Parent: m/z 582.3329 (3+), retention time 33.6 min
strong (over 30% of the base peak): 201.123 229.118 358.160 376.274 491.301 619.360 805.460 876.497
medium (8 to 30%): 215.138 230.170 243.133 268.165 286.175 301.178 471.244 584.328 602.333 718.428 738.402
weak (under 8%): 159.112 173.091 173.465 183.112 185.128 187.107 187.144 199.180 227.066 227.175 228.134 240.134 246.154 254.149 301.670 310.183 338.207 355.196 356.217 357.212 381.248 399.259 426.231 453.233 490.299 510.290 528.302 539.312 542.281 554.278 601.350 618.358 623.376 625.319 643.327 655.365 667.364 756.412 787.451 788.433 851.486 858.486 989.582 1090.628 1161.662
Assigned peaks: [(376.274, "y1+"), (491.301, "y2+"), (246.154, "y2++"), (619.360, "y3+"), (310.183, "y3++"), (718.428, "y4+"), (805.460, "y5+"), (876.497, "y6+"), (989.582, "y7+"), (1090.628, "y8+"), (1161.662, "y9+"), (229.118, "b2+"), (358.160, "b3+"), (471.244, "b4+"), (584.328, "b5+"), (655.365, "b6+"), (756.412, "b7+"), (601.350, "y3-H2O+"), (602.333, "y3-NH3+"), (301.178, "y3-H2O++"), (301.670, "y3-NH3++"), (787.451, "y5-H2O+"), (788.433, "y5-NH3+"), (858.486, "y6-H2O+"), (453.233, "b4-H2O+"), (738.402, "b7-H2O+"), (851.486, "b8-H2O+"), (201.123, "a2+"), (159.112, "internal SV-CO"), (173.091, "internal AT"), (185.128, "internal LA"), (187.107, "internal SV"), (187.144, "internal TI-CO"), (199.180, "internal LL-CO"), (215.138, "internal TI"), (227.175, "internal LL"), (228.134, "internal VQ"), (243.133, "internal LE"), (268.165, "internal LAT-H2O"), (286.175, "internal LAT"), (338.207, "internal LEL-H2O"), (356.217, "internal LEL"), (357.212, "internal ATIA"), (399.259, "internal LLAT"), (230.170, "tag ion")]
Assignment: DLELLATIASVQDK(tmt)
Estimated probability: 99%
Other contenders: n/a
Modifications: a TMT 6/10/11-plex tag on K14
Calculated mass: 1743.9821 Da
Error: -3.0 ppm
Share of listed intensity explained: 91%
Protein match: Alpha-mannosidase (CTHT_0067100, G0SGP6)
Protein positions: 579-592
Protein's organism: Chaetomium thermophilum
Observed mass: 1743.977 Da

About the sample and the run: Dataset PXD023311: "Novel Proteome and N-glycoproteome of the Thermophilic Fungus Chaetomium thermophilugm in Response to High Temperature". This one is from Thermochaetoides thermophila. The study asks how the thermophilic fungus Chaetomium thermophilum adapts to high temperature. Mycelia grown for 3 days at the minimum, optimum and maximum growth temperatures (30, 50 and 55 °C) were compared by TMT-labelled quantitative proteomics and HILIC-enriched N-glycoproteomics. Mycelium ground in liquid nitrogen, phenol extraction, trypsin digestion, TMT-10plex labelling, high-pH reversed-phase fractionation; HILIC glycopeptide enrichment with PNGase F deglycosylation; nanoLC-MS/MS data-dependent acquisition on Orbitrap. Recorded for this sample: strain: CGMCC 3.17990; material: mycelium; medium: CCM medium; time: 3 days growth; temperature: 30, 50 and 55 °C mixed in one TMT set; fraction: 14. Protein cleavage by trypsin. Spectra were acquired by HCD fragmentation; the instrument was Q Exactive Plus.